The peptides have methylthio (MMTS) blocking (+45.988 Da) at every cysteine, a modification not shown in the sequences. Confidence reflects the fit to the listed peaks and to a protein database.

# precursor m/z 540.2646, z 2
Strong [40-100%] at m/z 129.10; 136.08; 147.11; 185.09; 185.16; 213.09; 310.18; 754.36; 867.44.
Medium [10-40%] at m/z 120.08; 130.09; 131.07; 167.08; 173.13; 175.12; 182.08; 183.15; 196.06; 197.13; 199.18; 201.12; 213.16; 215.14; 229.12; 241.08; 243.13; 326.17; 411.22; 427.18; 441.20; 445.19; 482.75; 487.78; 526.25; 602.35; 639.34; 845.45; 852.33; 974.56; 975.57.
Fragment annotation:
y6 754.36
a2 185.09
y1 147.11
y7 867.44
b2 213.09
y1-H2O 129.10
Y immonium 136.08
y2 310.18
y1-NH3 130.09
y5 639.34
y3 411.22
y4 526.25
b3 326.17
int. LD 229.12
int. LD-CO 201.12
y8 2+ 482.75
b4 441.20
int. DIDT 445.19
Rank 1: DPLDIDTYK
Chance of being right: 0.99
Modified residues: none; Calculated mass: 1078.5183 Da; Error: -3.3 ppm; Explained intensity: 65%; Bonds covered: 8 of 8; Protein: RNA helicase (Mp_3g20650, A0AAF6B2Z9); Residues: 293-301; Precursor neutral mass: 1078.515 Da

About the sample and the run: Species of origin: Marchantia polymorpha. The enzyme used for digestion was trypsin. Recorded with HCD fragmentation (instrument: Orbitrap Exploris 480).